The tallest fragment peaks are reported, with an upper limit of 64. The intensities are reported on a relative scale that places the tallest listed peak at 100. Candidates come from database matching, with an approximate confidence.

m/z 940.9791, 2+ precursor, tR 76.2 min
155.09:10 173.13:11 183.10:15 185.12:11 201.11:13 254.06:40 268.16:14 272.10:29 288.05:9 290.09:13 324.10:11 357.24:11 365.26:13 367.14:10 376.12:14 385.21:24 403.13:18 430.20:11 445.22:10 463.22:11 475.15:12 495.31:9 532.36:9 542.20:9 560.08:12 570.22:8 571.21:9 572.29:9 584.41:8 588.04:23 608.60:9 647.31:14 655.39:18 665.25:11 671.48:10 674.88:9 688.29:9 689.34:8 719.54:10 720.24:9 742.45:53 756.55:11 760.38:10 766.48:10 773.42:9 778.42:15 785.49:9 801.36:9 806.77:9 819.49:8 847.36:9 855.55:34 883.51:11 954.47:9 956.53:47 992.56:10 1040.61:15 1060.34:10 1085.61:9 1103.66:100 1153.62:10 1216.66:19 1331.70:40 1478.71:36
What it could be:
#1 DSSLFDIFTLSC[Carbamidomethyl]NLLK[Label:13C(6)15N(2)] 99%
Monoisotopic mass: 1879.9481 Da
From protein: Exportin-7 (XPO7, Q9UIA9)
Position in protein: 183-198
Measured neutral mass: 1879.944 Da
Residues the ladder does not order: N13-L14
Ions assigned: 155.09 is y1, 185.12 is b2-H2O, 268.16 is y2, 272.10 is b3-H2O, 290.09 is b3, 385.21 is b4-H2O, 403.13 is b4, 495.31 is y4, 647.31 is b6-H2O, 655.39 is y5, 665.25 is b6, 742.45 is y6, 760.38 is b7-H2O, 778.42 is b7, 855.55 is y7, 883.51 is y15 2+, 956.53 is y8, 1085.61 is y9-H2O, 1103.66 is y9, 1216.66 is y10, 1331.70 is y11, 1478.71 is y12

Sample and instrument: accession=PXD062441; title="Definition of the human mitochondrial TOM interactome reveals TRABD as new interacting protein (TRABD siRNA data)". The sample derives from Homo sapiens. Proteolysis: trypsin. The measurements used Orbitrap Ascend as the mass spectrometer and HCD for fragmentation. The fragment scans are low resolution (about ±0.5 m/z).